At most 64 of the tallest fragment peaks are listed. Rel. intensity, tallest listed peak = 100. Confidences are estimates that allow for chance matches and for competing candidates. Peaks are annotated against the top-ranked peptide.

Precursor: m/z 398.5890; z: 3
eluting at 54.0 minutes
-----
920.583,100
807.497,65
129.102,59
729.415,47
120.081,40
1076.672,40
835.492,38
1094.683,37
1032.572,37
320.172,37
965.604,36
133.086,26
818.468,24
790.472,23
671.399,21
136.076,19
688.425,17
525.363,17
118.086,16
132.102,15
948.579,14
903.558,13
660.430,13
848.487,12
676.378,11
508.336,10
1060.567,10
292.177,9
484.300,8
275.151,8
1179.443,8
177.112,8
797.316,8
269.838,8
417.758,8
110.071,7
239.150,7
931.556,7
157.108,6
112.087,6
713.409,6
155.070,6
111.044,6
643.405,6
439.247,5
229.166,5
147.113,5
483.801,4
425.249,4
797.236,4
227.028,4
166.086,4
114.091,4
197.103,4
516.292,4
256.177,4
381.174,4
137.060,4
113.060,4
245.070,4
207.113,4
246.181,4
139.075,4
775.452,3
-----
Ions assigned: 118.086 y1; 246.181 y2; 1094.683 y8; 256.177 b2; 525.363 b4; 688.425 b5; 835.492 b6; 948.579 b7; 1076.672 b8; 239.150 b2-17; 120.081 b2-17^2; 508.336 b4-17; 671.399 b5-17; 818.468 b6-17; 931.556 b7-17; 660.430 a5; 807.497 a6; 920.583 a7; 112.087 Imm-R-17; 136.076 Imm-Y
ID: VRLRYFLKV
Reliability: 0.99
Chemical formula: C58H96N16O11 | Theoretical neutral mass: 1192.7444 Da | Precursor error: +0.6 ppm | Bond coverage: 7 of 8 | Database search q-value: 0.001 | Precursor neutral mass: 1192.745 Da | Order not fixed by the main ion series: L3-R4
Further peaks fit a co-eluting peptide: RYPVGRFPSL [z=3] - 132.102 y1; 320.172 b2; 516.292 b4; 676.378 y6; 729.415 b6; 1060.567 b9

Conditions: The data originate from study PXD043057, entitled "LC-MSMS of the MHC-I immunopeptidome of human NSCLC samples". Taxon: Homo sapiens. Recorded for this sample: material: lung tumor tissue; clinical group: non-small cell lung carcinoma; extract: MHC class I immunoprecipitation (W6/32), eluted peptides. A protease was not used on the sample before the peptides were measured. MS/MS acquired on orbitrap.